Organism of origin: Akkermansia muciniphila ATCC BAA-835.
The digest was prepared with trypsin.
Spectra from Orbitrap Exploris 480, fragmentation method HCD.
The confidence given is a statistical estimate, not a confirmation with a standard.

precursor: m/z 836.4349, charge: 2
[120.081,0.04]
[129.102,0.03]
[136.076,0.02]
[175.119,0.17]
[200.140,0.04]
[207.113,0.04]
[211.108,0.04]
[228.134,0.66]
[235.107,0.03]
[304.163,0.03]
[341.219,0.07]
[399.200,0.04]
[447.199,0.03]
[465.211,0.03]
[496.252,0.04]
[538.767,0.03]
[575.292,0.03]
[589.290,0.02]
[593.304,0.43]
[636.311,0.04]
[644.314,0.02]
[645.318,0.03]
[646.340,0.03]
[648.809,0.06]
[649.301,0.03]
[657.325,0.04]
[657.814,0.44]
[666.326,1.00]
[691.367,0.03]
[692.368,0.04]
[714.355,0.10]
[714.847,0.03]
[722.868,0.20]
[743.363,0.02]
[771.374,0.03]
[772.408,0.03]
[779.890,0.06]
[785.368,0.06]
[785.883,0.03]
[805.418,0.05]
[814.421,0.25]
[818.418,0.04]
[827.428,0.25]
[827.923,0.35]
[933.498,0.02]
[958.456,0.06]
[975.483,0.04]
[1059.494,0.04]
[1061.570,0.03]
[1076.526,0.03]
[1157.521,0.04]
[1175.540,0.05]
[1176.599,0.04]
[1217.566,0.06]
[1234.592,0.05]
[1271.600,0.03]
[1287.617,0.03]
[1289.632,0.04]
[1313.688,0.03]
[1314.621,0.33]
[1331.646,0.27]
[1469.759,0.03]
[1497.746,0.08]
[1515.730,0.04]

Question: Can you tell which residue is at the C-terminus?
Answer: Arginine (R).

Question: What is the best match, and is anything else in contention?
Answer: LNIPGTTGGTNWRER - near certain

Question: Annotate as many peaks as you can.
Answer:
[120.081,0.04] [?]
[129.102,0.03] [?]
[136.076,0.02] [?]
[175.119,0.17] [y1]
[200.140,0.04] [a2]
[207.113,0.04] [?]
[211.108,0.04] [b2-NH3]
[228.134,0.66] [b2]
[235.107,0.03] [?]
[304.163,0.03] [y2]
[341.219,0.07] [b3]
[399.200,0.04] [?]
[447.199,0.03] [?]
[465.211,0.03] [?]
[496.252,0.04] [?]
[538.767,0.03] [y9^2]
[575.292,0.03] [?]
[589.290,0.02] [y10^2]
[593.304,0.43] [?]
[636.311,0.04] [?]
[644.314,0.02] [?]
[645.318,0.03] [?]
[646.340,0.03] [y4]
[648.809,0.06] [?]
[649.301,0.03] [?]
[657.325,0.04] [y12-H2O^2]
[657.814,0.44] [y12-NH3^2]
[666.326,1.00] [y12^2]
[691.367,0.03] [?]
[692.368,0.04] [?]
[714.355,0.10] [y13-NH3^2]
[714.847,0.03] [?]
[722.868,0.20] [y13^2]
[743.363,0.02] [y5-NH3]
[771.374,0.03] [y14-NH3^2]
[772.408,0.03] [?]
[779.890,0.06] [y14^2]
[785.368,0.06] [?]
[785.883,0.03] [?]
[805.418,0.05] [?]
[814.421,0.25] [?]
[818.418,0.04] [?]
[827.428,0.25] [p-H2O^2]
[827.923,0.35] [p-NH3^2]
[933.498,0.02] [?]
[958.456,0.06] [y8-NH3]
[975.483,0.04] [y8]
[1059.494,0.04] [y9-NH3]
[1061.570,0.03] [?]
[1076.526,0.03] [y9]
[1157.521,0.04] [?]
[1175.540,0.05] [?]
[1176.599,0.04] [?]
[1217.566,0.06] [y11-NH3]
[1234.592,0.05] [y11]
[1271.600,0.03] [?]
[1287.617,0.03] [?]
[1289.632,0.04] [?]
[1313.688,0.03] [?]
[1314.621,0.33] [y12-NH3]
[1331.646,0.27] [y12]
[1469.759,0.03] [a14]
[1497.746,0.08] [b14]
[1515.730,0.04] [?]